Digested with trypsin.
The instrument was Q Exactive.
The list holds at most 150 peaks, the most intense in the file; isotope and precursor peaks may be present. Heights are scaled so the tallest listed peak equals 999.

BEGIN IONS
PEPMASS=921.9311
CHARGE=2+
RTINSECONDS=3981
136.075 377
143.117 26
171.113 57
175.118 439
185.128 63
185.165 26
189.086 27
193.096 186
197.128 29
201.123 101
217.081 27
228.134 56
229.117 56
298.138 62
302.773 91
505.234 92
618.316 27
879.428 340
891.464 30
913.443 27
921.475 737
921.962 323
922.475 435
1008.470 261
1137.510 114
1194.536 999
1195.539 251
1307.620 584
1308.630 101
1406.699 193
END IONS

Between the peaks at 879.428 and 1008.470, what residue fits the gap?
The gap equals 129.042 and corresponds to glutamate (E), which has a residue mass of 129.043.

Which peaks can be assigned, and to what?
136.075 -> Imm-Y | 143.117 -> int(LG-CO) | 171.113 -> int(LG) | 175.118 -> y1 | 189.086 -> int(DT-CO) | 193.096 -> a2 | 201.123 -> int(TV) | 217.081 -> int(DT) | 505.234 -> y5 | 618.316 -> y6 | 879.428 -> y9 | 1008.470 -> y10 | 1137.510 -> y11 | 1194.536 -> y12 | 1195.539 -> y12 13C | 1307.620 -> y13 | 1308.630 -> y13 13C | 1406.699 -> y14

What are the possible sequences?
GYDTVLGEEGGFLSGGER (confidence 0.99)

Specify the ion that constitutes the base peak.
m/z 1194.536 is assigned as y12, that is, the last 12 residues (GEEGGFLSGGER), charge 1+.